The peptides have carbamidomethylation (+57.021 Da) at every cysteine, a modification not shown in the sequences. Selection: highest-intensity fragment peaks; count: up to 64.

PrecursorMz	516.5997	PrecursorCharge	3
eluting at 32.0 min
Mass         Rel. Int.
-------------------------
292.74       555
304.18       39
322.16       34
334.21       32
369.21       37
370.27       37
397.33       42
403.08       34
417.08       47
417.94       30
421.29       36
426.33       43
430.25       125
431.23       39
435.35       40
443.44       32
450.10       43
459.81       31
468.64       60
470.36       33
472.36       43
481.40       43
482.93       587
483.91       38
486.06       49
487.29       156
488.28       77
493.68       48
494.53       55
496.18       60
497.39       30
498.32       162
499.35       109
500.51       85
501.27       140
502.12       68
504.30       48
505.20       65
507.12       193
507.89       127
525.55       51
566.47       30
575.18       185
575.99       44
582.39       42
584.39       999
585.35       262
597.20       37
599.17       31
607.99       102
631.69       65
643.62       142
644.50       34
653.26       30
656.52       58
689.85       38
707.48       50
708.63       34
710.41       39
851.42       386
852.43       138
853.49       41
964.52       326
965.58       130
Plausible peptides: {"VYAPFESGLPGPTGR": "99%"}
Error: -0.5 ppm | Intensity explained: 59% | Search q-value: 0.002 | Measured neutral mass: 1546.777 Da | Order taken from the database: V1-Y2, P4-E6, S7-G8, P12-R15
Explained peaks:
292.74,y(6)++
334.21,b(3)
421.29,y(9)++
430.25,y(4)
482.93,b(9)++
487.29,y(5)
584.39,y(6)
585.35,y(6) isotope
607.99,y(12)++
643.62,y(13)++
707.48,b(6)
851.42,b(8)
852.43,b(8) isotope
964.52,b(9)
965.58,b(9) isotope

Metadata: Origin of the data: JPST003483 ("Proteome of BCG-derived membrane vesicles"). The biological source of the sample is Mycobacterium tuberculosis variant bovis BCG. Recorded for this sample: strain: BCG; material: membrane vesicles; extract: SDS-PAGE in-gel tryptic digest. For digestion, trypsin was used. Instrument of acquisition: LTQ Orbitrap Velos Pro. MS2 resolution: low (0.5 m/z tolerance).